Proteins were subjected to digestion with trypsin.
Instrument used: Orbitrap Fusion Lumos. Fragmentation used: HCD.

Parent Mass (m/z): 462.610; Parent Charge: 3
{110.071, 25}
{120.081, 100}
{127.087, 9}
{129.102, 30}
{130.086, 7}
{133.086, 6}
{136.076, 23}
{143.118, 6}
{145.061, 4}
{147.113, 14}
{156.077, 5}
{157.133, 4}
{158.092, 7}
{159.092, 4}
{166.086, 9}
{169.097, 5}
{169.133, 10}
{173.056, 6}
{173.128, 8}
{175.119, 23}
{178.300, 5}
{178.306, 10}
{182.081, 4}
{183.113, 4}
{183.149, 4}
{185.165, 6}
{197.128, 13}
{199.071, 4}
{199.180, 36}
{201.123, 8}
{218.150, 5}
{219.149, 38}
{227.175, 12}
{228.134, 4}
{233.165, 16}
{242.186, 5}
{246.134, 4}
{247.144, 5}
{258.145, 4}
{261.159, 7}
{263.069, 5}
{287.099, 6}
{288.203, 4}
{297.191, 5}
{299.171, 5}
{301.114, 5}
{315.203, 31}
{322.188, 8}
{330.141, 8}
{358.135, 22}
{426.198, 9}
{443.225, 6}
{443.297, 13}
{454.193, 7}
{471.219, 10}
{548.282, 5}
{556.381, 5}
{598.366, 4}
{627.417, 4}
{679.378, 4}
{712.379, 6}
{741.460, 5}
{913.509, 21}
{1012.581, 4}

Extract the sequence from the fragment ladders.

The neutral mass calculated from the precursor m/z 462.610 and charge 3+ is 1384.808 Da.

Beginning at water plus a proton (19.018), read the y ions from the C-terminus:
y1 147.113: +128.095 = K
y2 218.150: +71.037 = A
y3 315.203: +97.053 = P
y4 443.297: +128.094 = K
y5 556.381: +113.084 = L/I
y6 627.417: +71.036 = A
y7 741.460: +114.043 = N
y9 913.509: +172.049 = a gap that could be D + G
y10 1012.581: +99.072 = V
From: last y ion; to: whole peptide (MH+); difference: 373.23 = a gap (residues unknown)

These steps get as far as [373.23 Da]V[172.049 Da]NALKPAK, leaving the gaps open. L = Leu or Ile.

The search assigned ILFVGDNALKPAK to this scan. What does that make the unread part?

373.23: ILF, 373.237 by calculation
172.049: GD, 172.048 by calculation
The whole peptide comes to 1384.808 Da, against 1384.808 measured.

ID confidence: 99%
Assigned peaks: 120.081 immonium F; 199.180 a2; 315.203 y3; 129.102 y1-H2O; 358.135 int. GDNA; 913.509 y9; 147.113 y1; 443.297 y4; 227.175 b2; 201.123 y2-NH3; 130.086 y1-NH3; 287.099 int. GDN; 301.114 int. DNA; 299.171 int. NAL; 218.150 y2; 556.381 y5; 741.460 y7; 297.191 y3-H2O; 627.417 y6; 1012.581 y10